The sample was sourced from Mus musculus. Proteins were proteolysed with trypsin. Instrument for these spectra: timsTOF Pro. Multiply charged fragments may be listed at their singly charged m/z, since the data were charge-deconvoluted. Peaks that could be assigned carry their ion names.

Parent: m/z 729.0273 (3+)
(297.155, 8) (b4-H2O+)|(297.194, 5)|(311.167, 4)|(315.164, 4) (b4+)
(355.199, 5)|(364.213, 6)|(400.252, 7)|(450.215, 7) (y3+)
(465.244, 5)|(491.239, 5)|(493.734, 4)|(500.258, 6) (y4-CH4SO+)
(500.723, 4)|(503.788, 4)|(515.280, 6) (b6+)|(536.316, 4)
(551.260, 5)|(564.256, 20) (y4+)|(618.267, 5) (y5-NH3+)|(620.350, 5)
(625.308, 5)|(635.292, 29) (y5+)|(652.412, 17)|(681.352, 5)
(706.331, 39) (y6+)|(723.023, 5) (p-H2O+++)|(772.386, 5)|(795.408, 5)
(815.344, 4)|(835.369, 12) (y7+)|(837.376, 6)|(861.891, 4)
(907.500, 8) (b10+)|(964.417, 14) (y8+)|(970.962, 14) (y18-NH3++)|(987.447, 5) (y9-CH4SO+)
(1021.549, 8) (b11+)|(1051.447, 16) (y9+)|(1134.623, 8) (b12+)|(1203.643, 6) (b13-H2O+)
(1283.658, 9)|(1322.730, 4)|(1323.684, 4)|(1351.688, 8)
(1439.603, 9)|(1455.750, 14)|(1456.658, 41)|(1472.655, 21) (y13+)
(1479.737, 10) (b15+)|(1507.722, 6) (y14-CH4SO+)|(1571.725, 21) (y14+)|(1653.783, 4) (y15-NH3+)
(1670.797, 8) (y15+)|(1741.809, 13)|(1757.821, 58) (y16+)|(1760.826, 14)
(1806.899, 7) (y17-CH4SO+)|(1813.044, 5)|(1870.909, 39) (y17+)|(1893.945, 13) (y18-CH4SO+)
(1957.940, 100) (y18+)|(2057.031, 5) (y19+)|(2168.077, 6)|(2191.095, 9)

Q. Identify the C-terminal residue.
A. Arginine, R.

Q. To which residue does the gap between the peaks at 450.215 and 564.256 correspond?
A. Subtraction gives 114.041, which matches the residue mass of asparagine (N) (114.043).

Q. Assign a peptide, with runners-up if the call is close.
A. AGVSISVVHGNLSEEAANQM[+15.9949]R
Probability correct: 99%